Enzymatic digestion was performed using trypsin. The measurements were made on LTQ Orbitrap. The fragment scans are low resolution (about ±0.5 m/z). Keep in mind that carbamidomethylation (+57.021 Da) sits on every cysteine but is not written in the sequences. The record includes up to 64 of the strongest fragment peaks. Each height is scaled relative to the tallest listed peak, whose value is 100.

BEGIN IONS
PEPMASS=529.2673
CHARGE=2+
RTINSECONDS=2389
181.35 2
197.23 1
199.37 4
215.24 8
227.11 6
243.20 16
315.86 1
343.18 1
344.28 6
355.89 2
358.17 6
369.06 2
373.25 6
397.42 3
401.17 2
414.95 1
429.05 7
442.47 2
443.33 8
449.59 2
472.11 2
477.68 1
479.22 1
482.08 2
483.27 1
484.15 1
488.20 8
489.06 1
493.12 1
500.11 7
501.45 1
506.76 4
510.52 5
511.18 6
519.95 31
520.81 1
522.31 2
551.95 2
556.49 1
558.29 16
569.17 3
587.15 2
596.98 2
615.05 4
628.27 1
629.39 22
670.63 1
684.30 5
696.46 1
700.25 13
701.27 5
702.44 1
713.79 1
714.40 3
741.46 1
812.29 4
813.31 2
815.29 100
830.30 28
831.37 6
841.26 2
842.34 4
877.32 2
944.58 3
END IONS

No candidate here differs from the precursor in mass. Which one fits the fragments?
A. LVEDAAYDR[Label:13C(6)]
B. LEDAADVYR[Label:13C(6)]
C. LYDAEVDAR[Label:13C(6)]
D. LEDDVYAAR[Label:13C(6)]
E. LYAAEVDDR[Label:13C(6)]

Option B, LEDAADVYR[Label:13C(6)].

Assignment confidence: almost certain, 99%
Fragment matches: 344.28 (y2); 443.33 (y3); 558.29 (y4); 629.39 (y5); 700.25 (y6); 815.29 (y7); 944.58 (y8); 243.20 (b2); 358.17 (b3); 429.05 (b4); 500.11 (b5); 714.40 (b7); 877.32 (b8); 215.24 (a2); 519.95 (precursor-H2O++); 701.27 (y6 M+1)